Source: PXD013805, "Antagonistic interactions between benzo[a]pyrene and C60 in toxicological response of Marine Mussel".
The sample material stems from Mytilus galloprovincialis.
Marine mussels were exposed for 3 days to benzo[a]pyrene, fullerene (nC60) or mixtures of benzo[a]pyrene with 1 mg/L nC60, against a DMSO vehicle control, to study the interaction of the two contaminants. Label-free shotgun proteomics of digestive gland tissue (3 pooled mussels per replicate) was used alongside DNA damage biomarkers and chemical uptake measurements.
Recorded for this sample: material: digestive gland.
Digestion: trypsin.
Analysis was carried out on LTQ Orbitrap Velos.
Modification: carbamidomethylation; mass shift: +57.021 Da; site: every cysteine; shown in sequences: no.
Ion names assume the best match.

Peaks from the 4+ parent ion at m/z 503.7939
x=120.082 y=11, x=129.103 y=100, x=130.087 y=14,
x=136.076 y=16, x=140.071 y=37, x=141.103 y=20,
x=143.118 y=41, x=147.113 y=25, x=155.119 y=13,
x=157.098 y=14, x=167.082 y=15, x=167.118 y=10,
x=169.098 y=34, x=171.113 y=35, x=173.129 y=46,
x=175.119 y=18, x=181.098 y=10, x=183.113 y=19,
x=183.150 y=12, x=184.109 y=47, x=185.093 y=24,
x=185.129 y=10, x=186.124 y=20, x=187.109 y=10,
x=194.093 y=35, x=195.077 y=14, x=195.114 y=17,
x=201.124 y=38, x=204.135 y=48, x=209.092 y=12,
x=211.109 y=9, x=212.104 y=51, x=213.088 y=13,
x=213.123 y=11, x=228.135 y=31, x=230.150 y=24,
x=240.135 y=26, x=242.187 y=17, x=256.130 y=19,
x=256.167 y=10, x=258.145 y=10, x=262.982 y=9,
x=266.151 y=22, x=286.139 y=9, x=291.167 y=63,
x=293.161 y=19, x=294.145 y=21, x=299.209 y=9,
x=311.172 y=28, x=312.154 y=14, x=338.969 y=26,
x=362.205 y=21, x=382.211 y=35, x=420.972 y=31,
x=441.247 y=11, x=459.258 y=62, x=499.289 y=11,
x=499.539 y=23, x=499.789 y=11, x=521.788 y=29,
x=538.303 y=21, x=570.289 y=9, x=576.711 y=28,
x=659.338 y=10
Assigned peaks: 147.113 is y1 +K | 204.135 is y2 +G | 291.167 is y3 +S | 362.205 is y4 +A | 459.258 is y5 +P | 659.338 is y7 +AE | 499.289 is b5 | 129.103 is y1-18 | 130.087 is y1-17 | 186.124 is y2-18 | 187.109 is y2-17 | 441.247 is y5-18 | 570.289 is y6-18 | 286.139 is y6-17^2 | 212.104 is b2-18 | 213.088 is b2-17 | 311.172 is b3-18 | 312.154 is b3-17 | 382.211 is b4-18 | 538.303 is b6-18 | 499.539 is p-17^4 | 228.135 is int(AVG) | 256.130 is int(PAS) | 256.167 is int(VGV) | 499.789 is p-17^4 M+1
ID: QTVAVGVIKEVTKAEPASGK
ID confidence: good
Molecular formula: C88H154N24O29 | Calculated mass: 2011.1314 Da | Mass error: +7.5 ppm | Cleavages seen: 7 of 19 | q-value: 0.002 | From protein: Elongation factor 1-alpha (EF1-alpha, Q6BD10) | Residues: 431-450 | Organism: Mytilus galloprovincialis | Neutral mass: 2011.146 Da | Order not shown by the fragments: Q1-V5, G6-K13, A14-E15